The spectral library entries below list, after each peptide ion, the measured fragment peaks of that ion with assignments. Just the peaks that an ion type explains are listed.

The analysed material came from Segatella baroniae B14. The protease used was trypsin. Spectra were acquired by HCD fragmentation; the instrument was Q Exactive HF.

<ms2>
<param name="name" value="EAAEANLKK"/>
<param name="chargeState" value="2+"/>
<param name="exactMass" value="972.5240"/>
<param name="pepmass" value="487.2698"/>
<mass>84.045 84.081 86.097 102.055 115.087 129.102 130.086 143.082 147.113 173.092 183.076 186.087 201.087 242.186 254.114 257.198 272.124 275.208 297.120 299.171 315.130 342.706 351.711 383.156 387.229 388.292 422.747 478.264 502.335 573.372 684.404 702.414 773.452</mass>
<ab>27.95 34.62 24.10 70.26 8.33 64.99 29.64 8.95 50.49 100.00 46.24 11.49 98.10 14.62 23.23 8.29 20.78 36.43 9.71 11.41 13.59 29.10 11.52 23.03 38.31 17.25 17.18 86.96 30.25 95.07 17.05 54.88 62.45</ab>
<ann>"immonium E-18" "immonium K-17" "immonium L/I" "a1" "AA-28 internal" "y1-18" "y1-17" "AA internal" "y1" "a2" "b2-18" "AN internal" "b2" "LK internal" "b3-18" "y2-18" "b3" "y2" "EAN-18 internal" "ANL internal" "EAN internal" "y6-18^2" "y6^2" "b4-18" "y7^2" "y3" "y8^2" "precursor-18^2" "y4" "y5" "y6-18" "y6" "y7"</ann>
</ms2>
Match confidence: near certain, 99%

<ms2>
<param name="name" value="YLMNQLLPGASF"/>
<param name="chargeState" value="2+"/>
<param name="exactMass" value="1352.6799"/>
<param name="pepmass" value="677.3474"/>
<mass>120.081 136.076 155.081 166.086 216.099 226.118 235.108 243.109 249.160 253.118 277.154 313.150 356.193 363.166 374.150 460.219 478.230 487.234 591.312 650.299 746.357 763.382 859.435 876.463</mass>
<ab>35.72 26.95 23.14 40.41 4.59 35.82 7.89 9.45 12.48 36.28 12.24 24.23 9.68 6.84 8.11 16.10 100.00 8.59 8.75 7.28 9.61 9.33 5.74 5.73</ab>
<ann>"immonium F" "immonium Y" "PG internal" "y1" "GAS internal" "PGA internal" "y2-18" "NQ internal" "a2" "y2" "b2" "PGAS internal" "NQL internal" "y4-18" "MNQ internal" "y5-18" "y5" "LMNQ internal" "y6" "b5" "b6-17" "b6" "b7-17" "b7"</ann>
</ms2>
Match confidence: near certain, 99%

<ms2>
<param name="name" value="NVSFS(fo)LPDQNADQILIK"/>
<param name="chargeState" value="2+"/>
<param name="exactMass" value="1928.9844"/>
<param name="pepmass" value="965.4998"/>
<mass>147.113 183.149 186.124 207.114 211.145 214.119 235.109 283.140 350.134 448.219 614.427 627.838 641.251 914.533 1042.602 1157.622 1237.652 1254.667 1367.745 1482.775 1716.887</mass>
<ab>8.26 5.92 27.05 6.54 6.32 30.52 6.51 18.36 7.18 6.53 9.12 11.20 6.98 9.48 7.81 7.23 6.64 100.00 7.81 11.99 11.17</ab>
<ann>"y1" "LP-28 internal" "a2" "SF-28 internal" "LP internal" "b2" "SF internal" "b3-18" "SFS(fo) internal" "b4" "y5" "y11^2" "PDQNAD internal" "y8" "y9" "y10" "y11-17" "y11" "y12" "y13" "y15"</ann>
</ms2>
Match confidence: very likely, 85%

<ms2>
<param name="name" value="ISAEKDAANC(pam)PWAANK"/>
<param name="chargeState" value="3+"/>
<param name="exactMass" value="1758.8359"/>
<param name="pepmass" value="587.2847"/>
<mass>129.102 147.113 173.129 201.123 256.145 261.155 284.139 332.193 343.685 355.175 403.230 426.213 589.307 686.363 780.366 823.884 860.409 900.443 974.452 1231.554</mass>
<ab>38.23 11.99 18.48 17.15 9.60 20.02 14.50 22.42 15.48 15.30 35.89 13.40 32.35 100.00 10.01 17.58 17.02 21.59 10.28 11.83</ab>
<ann>"y1-18" "y1" "a2" "b2" "b5-18^2" "y2" "PW internal" "y3" "y6^2" "PWA internal" "y4" "PWAA internal" "y5" "y6" "y14^2" "y15^2" "y7" "b9" "y8" "y11"</ann>
</ms2>
Match confidence: very likely, 90%

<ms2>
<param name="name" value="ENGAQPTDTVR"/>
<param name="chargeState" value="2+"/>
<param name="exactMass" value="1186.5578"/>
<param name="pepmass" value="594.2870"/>
<mass>84.045 101.072 129.066 175.119 226.081 283.104 301.113 354.140 371.168 375.235 399.709 483.181 490.256 591.310 688.363 799.397 816.424 887.463 944.489</mass>
<ab>8.62 8.76 4.46 7.18 13.85 21.12 7.67 15.65 5.31 8.98 7.93 3.88 5.10 3.86 100.00 12.23 17.35 7.44 13.42</ab>
<ann>"immonium E-18" "immonium Q" "GA internal" "y1" "b2-18" "b3-18" "b3" "b4-18" "NGAQ internal" "y3" "y7-18^2" "b5-17" "y4" "y5" "y6" "y7-17" "y7" "y8" "y9"</ann>
</ms2>
Match confidence: near certain, 99%